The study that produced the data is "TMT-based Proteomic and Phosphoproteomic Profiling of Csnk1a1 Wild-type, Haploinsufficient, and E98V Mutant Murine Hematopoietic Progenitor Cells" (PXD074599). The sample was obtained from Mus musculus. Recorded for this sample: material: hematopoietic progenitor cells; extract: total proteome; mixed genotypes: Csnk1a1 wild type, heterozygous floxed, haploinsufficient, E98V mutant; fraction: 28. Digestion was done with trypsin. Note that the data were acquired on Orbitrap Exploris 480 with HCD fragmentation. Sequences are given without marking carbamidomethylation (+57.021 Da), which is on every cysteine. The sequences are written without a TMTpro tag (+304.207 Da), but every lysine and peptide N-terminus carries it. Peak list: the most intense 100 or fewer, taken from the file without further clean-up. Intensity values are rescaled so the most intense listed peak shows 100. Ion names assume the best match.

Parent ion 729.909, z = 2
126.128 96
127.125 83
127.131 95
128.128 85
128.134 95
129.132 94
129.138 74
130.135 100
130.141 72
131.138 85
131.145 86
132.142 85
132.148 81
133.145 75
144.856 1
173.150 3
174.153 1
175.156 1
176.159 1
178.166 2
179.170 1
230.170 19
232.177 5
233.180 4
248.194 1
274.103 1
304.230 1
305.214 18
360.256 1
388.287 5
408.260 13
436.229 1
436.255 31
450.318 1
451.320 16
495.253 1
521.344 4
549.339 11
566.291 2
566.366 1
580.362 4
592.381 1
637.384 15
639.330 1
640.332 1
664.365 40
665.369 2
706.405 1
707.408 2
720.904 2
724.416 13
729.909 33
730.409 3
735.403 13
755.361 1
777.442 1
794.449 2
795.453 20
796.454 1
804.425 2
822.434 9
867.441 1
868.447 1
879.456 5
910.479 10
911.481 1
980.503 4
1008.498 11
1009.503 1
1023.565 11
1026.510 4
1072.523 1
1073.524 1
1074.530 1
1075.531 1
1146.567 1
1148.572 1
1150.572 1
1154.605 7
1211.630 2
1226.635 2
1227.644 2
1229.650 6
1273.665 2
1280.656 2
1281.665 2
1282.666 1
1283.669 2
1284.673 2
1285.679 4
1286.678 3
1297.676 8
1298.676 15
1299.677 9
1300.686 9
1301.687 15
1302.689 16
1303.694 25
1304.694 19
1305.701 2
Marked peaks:
y1 +K	451.32
y2 +E	580.36
y3 +G	637.38
y4 +S	724.42
y5 +A	795.45
y6 +D	910.48
y7 +L	1023.57
b1 +M	436.26
b2 +L	549.34
b3 +D	664.37
b4 +A	735.40
b5 +S	822.43
b6 +G	879.46
b7 +E	1008.50
y4-H2O	706.41
y5-H2O	777.44
b5-H2O	804.43
a1	408.26
a2	521.34
a4	707.41
a7	980.50
prec-H2O++	720.90
prec++	729.91
int. DAS	274.10
tag ion	305.21
reporter ion	126.13
reporter ion	127.13
reporter ion	127.13
reporter ion	128.13
reporter ion	128.13
reporter ion	129.13
reporter ion	129.14
reporter ion	130.14
reporter ion	130.14
reporter ion	131.14
reporter ion	131.15
reporter ion	132.14
reporter ion	132.15
reporter ion	133.15
b3 iso1	665.37
prec++ iso1	730.41
y5 iso1	796.45
y6 iso1	911.48
b7 iso1	1009.50
Putative peptide: MLDASGEK
Confidence: almost certain, 99%
Modifications: only the fixed ones
Molecular formula: C50[13C]14H109N11[15N]4O20S
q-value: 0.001
Source protein: DNA-binding protein Ikaros (Ikzf1, Q03267)
Protein positions: 84-91
Observed mass: 1457.803 Da
Residues the ladder does not order: none